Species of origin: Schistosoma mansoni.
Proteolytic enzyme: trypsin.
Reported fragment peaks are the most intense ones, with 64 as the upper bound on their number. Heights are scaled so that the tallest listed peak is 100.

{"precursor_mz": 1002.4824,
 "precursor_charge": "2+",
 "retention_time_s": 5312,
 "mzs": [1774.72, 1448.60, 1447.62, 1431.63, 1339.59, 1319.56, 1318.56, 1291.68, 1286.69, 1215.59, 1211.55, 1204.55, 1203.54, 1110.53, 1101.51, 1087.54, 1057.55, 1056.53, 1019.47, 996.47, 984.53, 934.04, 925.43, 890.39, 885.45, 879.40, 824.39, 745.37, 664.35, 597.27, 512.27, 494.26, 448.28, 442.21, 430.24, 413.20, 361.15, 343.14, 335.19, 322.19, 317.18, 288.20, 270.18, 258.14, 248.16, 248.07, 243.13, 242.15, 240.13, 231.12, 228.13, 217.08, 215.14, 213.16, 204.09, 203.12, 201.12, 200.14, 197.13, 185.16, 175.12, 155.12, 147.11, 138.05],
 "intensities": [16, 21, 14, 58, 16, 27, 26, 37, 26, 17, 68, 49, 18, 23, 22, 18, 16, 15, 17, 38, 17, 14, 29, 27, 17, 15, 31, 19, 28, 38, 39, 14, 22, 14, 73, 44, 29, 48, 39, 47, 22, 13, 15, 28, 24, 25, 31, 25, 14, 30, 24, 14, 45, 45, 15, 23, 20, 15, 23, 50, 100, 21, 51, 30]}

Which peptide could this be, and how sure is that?
LVC(+57.02)SLGYTNATC(+57.02)SEISTK 0.90

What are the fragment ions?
{"y1 +K": 147.11, "y2 +T": 248.16, "y3 +S": 335.19, "y4 +I": 448.28, "y6 +SE": 664.35, "y7 +C(+57.02)": 824.39, "y8 +T": 925.43, "y9 +A": 996.47, "y10 +N": 1110.53, "y11 +T": 1211.55, "y13 +GY": 1431.63, "b2 +LV": 213.16, "y3-H2O": 317.18, "y11-H2O^2": 597.27, "b4-H2O": 442.21, "a2": 185.16, "SLG-H2O internal": 240.13, "SLG internal": 258.14, "C(+57.02)SL-H2O internal": 343.14, "C(+57.02)SL internal": 361.15}

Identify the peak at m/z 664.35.
The identity of the m/z 664.35 peak is y6: the last 6 residues (SEISTK), charge 1+.

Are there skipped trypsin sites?
No.

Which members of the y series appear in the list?
y1, y2, y3, y4, y6, y7, y8, y9, y10, y11 and y13.

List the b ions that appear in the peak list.
b2.